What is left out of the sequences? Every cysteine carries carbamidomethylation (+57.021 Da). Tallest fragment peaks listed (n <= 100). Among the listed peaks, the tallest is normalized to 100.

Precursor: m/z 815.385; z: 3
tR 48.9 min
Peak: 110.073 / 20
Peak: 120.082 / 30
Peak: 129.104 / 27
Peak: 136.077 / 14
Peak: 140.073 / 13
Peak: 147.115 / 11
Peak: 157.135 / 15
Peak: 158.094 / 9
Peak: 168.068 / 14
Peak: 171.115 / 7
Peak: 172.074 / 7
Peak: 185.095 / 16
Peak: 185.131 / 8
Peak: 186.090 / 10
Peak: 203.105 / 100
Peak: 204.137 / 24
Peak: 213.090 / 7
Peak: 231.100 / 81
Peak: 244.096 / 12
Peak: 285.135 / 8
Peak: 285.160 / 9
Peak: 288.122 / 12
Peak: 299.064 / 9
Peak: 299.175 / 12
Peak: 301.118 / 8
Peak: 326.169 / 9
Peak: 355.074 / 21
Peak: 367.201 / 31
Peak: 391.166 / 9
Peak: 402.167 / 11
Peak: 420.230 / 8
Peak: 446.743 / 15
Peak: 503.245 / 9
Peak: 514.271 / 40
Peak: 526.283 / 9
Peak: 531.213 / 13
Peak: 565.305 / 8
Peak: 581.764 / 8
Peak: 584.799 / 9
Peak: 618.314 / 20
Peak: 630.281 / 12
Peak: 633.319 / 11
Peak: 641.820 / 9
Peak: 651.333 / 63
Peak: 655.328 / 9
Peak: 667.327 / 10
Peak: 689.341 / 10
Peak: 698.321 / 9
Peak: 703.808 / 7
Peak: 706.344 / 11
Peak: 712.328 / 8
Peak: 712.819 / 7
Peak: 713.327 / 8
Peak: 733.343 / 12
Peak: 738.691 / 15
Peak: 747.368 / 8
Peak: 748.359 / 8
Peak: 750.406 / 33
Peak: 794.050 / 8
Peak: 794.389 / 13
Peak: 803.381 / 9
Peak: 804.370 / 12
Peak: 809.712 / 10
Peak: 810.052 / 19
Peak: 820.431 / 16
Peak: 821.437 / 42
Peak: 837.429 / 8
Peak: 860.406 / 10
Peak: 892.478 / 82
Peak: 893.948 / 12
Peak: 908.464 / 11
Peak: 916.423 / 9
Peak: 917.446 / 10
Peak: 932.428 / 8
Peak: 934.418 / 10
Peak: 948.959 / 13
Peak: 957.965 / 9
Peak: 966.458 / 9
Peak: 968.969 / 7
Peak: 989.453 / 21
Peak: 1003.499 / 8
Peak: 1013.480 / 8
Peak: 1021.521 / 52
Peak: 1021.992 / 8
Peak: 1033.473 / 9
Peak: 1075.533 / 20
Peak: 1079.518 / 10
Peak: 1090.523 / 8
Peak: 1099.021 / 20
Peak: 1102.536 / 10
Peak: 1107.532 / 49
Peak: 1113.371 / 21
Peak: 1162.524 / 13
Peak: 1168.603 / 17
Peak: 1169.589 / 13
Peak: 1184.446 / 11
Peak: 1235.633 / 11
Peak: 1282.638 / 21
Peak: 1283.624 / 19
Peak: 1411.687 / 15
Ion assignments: y1 +K at 147.115, y2 +G at 204.137, y3 +Y at 367.201, y4 +F at 514.271, y5 +H at 651.333, y5^2+ at 326.169, y6 +V at 750.406, y7 +A at 821.437, y8 +A at 892.478, y8^2+ at 446.743, y9 +E at 1021.521, y10 +F at 1168.603, y10^2+ at 584.799, y11 +N at 1282.638, y11^2+ at 641.820, y12 +E at 1411.687, y12^2+ at 706.344, y17^2+ at 1021.992, y19^2+ +GN at 1107.532, y19^3+ at 738.691, b2 +TE at 231.100, b3 +G at 288.122, b4 +N at 402.167, b5 +E at 531.213, b9 at 1033.473, b10 +E at 1162.524, b10^2+ at 581.764, y1-18 at 129.104, y13-17^2+ at 747.368, y16-17^2+ at 948.959, y17-17^2+ at 1013.480, y19-64^2+ at 1075.533, y19-17^2+ at 1099.021, b2-18 at 213.090, b12-17^2+ at 703.808, a2 at 203.105, p-64^3+ at 794.050, p-17^3+ at 809.712, internal-AV at 171.115, internal-GN at 172.074, internal-NE at 244.096, internal-HF at 285.135, internal-EGN at 301.118, internal-ENF at 391.166, imm H at 110.073, imm F at 120.082, imm Y at 136.077, p-64^3+ 13C at 794.389, p-17^3+ 13C at 810.052
Leading candidate: TEGNEQM[Oxidation]KVENFEAAVHFYGK
Confidence in the match: 99%
Calculated monoisotopic mass: 2443.1114 Da; Organism: Homo sapiens; Observed mass: 2443.133 Da; Order taken from the database: T1-E2, Q6-V9

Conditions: Organism(s): Homo sapiens. The peptides result from digestion with trypsin. The peptide ions were fragmented by HCD.